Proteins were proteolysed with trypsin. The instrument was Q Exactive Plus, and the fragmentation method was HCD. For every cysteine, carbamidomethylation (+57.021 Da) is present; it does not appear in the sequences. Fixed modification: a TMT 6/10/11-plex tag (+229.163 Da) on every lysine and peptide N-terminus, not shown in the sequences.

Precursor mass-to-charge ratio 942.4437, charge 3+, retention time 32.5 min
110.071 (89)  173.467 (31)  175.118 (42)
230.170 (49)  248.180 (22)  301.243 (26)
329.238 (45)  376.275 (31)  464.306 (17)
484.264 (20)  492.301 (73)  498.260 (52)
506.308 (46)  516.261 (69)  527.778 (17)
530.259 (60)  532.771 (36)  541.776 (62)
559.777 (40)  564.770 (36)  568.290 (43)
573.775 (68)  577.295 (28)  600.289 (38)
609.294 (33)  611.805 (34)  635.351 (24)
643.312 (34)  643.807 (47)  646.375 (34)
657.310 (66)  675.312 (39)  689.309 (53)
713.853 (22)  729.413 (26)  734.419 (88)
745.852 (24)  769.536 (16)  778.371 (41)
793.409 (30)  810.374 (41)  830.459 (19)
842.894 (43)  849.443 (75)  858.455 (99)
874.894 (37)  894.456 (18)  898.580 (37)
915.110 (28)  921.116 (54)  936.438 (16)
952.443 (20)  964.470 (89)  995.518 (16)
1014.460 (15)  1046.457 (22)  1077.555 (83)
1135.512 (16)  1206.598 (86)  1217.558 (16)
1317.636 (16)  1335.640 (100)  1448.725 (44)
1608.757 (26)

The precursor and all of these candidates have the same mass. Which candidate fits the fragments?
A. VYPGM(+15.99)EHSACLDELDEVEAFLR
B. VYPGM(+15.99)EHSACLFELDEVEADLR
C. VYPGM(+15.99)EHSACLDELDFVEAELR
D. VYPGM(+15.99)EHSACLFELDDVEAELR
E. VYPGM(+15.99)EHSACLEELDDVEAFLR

E
b and y ions with a match: 18 for A, 14 for B, 14 for C, 14 for D and 24 for E.

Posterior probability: 0.99
Peak assignments: 110.071 Imm-H | 175.118 y1 | 230.170 intact tag | 301.243 a1 | 329.238 b1 | 464.306 a2 | 492.301 b2 | 506.308 y4 | 530.259 b7^2 | 564.770 b8-H2O^2 | 573.775 b8^2 | 600.289 b9-H2O^2 | 609.294 b9^2 | 635.351 y5 | 646.375 b4 | 689.309 b10^2 | 729.413 b5-CH4SO | 734.419 y6 | 745.852 b11^2 | 793.409 b5 | 810.374 b12^2 | 849.443 y7 | 858.455 b6-CH4SO | 874.894 b13^2 | 921.116 p-CH4SO^3 | 936.438 p-H2O^3 | 952.443 y16^2 | 964.470 y8 | 995.518 b7-CH4SO | 1046.457 b16^2 | 1077.555 y9 | 1206.598 y10 | 1317.636 y11-H2O | 1335.640 y11 | 1448.725 y12 | 1608.757 y13